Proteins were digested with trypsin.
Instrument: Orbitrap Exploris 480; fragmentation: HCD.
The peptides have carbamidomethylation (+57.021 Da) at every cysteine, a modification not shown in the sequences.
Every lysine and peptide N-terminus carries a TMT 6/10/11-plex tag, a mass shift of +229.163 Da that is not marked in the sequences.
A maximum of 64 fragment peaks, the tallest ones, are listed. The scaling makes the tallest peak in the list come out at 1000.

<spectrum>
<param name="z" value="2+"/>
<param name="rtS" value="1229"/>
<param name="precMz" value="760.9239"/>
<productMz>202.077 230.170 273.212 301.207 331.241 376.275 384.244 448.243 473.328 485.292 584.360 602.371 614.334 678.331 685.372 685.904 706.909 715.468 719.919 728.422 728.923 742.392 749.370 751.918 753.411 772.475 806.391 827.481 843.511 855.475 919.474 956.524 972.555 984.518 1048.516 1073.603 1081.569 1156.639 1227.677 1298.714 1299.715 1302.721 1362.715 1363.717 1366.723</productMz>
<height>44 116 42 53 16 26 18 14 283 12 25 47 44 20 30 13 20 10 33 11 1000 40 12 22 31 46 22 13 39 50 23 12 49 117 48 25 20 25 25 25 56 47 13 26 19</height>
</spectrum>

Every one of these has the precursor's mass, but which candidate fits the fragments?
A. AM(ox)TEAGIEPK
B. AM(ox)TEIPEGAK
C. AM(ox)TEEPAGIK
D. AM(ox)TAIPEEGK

AM(ox)TEAGIEPK, listed as A. How many b and y ions match? 14 for A, 7 for B, 7 for C and 5 for D.

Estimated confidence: secure, 99%
Annotation:
| m/z | ion |
|---|---|
| 230.170 | cleaved tag |
| 273.212 | a1 |
| 301.207 | b1 |
| 376.275 | y1 |
| 384.244 | b2-CH4SO |
| 448.243 | b2 |
| 473.328 | y2 |
| 485.292 | b3-CH4SO |
| 584.360 | y3-H2O |
| 602.371 | y3 |
| 614.334 | b4-CH4SO |
| 678.331 | b4 |
| 685.372 | b5-CH4SO |
| 728.923 | parent-CH4SO^2 |
| 742.392 | b6-CH4SO |
| 749.370 | b5 |
| 751.918 | parent-H2O^2 |
| 772.475 | y5 |
| 806.391 | b6 |
| 843.511 | y6 |
| 855.475 | b7-CH4SO |
| 919.474 | b7 |
| 972.555 | y7 |
| 984.518 | b8-CH4SO |
| 1048.516 | b8 |
| 1073.603 | y8 |
| 1081.569 | b9-CH4SO |
| 1156.639 | y9-CH4SO |